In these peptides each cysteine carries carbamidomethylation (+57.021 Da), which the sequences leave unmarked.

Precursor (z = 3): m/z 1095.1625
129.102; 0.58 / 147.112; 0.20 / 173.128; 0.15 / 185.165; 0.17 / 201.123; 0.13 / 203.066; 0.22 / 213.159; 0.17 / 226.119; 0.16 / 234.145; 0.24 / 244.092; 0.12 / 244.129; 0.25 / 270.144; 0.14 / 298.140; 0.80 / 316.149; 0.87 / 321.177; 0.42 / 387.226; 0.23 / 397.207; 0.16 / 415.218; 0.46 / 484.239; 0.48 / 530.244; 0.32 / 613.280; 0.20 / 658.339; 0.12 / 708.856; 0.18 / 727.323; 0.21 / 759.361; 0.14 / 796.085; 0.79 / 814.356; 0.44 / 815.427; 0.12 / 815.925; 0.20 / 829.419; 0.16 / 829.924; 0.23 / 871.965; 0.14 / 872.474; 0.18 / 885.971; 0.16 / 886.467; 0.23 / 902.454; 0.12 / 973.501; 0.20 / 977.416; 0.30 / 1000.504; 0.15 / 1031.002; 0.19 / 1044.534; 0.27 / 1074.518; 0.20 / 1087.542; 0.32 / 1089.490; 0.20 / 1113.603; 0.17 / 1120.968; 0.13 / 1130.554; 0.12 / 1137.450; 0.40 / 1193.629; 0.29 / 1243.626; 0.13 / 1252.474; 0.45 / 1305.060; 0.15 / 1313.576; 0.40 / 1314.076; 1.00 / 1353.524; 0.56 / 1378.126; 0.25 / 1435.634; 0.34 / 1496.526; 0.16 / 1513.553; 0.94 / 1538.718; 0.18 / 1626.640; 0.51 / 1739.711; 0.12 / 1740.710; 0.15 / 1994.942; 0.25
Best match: N[Deamidated]SLVDKPFAAKEDQLLCTDCYSNEYSSK (high, 98%)
Chemical formula: C140H215N35O52S2
Calculated mass: 3282.4697 Da
Mass error: -1.2 ppm
Explained intensity: 75%
Bonds covered: 23 of 27
Taxon: Homo sapiens
Measured neutral mass: 3282.466 Da
Order not shown by the fragments: N1-S2, P7-F8, K11-D13
Annotated peaks: 129.102 [y1-H2O], 147.112 [y1], 173.128 [int SL-CO], 185.165 [int LV-CO], 201.123 [int SL], 203.066 [b2], 213.159 [int LV], 234.145 [y2], 244.092 [int DQ], 244.129 [int DK], 298.140 [b3-H2O], 316.149 [b3], 321.177 [y3], 387.226 [a4], 397.207 [b4-H2O], 415.218 [b4], 484.239 [y4], 530.244 [b5], 613.280 [y5], 658.339 [b6], 708.856 [b13²⁺], 727.323 [y6], 814.356 [y7], 829.419 [b15²⁺], 829.924 [b15²⁺ M+1], 885.971 [b16²⁺], 886.467 [b16²⁺ M+1], 902.454 [b8], 973.501 [b9], 977.416 [y8], 1044.534 [b10], 1089.490 [precursor-NH3³⁺], 1137.450 [y9], 1252.474 [y10], 1305.060 [y22-NH3²⁺], 1313.576 [y22²⁺], 1314.076 [y22²⁺ M+1], 1353.524 [y11], 1496.526 [y12-NH3], 1513.553 [y12], 1626.640 [y13], 1739.711 [y14], 1740.710 [y14 M+1]

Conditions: Species of origin: Homo sapiens. Cleavage enzyme: trypsin. Mass spectrometer: Q Exactive. Fragmentation method: HCD.